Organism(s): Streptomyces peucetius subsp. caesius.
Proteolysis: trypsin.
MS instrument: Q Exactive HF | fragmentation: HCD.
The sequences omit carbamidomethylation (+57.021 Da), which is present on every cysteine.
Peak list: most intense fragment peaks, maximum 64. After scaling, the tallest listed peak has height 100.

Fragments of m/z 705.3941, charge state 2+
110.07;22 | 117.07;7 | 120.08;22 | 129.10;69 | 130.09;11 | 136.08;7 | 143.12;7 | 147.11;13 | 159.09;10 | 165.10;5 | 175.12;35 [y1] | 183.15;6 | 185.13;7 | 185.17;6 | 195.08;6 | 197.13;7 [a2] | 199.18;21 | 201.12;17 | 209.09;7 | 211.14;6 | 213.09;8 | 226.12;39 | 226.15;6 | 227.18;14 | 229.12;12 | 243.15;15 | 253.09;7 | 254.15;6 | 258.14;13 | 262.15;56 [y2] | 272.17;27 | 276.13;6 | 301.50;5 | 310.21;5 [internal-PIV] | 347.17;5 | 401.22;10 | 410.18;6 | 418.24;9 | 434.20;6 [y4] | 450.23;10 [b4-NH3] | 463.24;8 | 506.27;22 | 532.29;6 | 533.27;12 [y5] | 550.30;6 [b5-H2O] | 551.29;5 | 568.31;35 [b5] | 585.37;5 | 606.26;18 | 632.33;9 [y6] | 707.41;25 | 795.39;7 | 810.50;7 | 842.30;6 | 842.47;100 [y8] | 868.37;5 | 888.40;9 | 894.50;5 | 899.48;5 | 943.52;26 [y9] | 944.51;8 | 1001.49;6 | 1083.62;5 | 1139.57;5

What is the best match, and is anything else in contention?
(-17.03)-QINKTPIVVGDSR
Estimated confidence: very strong, 99%

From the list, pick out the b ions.
b5.

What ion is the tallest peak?
m/z: 842.47 | Ion: y8 | Description: the last 8 residues (PIVVGDSR), charge 1+

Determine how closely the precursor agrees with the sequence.
Theoretical m/z 705.3910; mass error +4.4 ppm.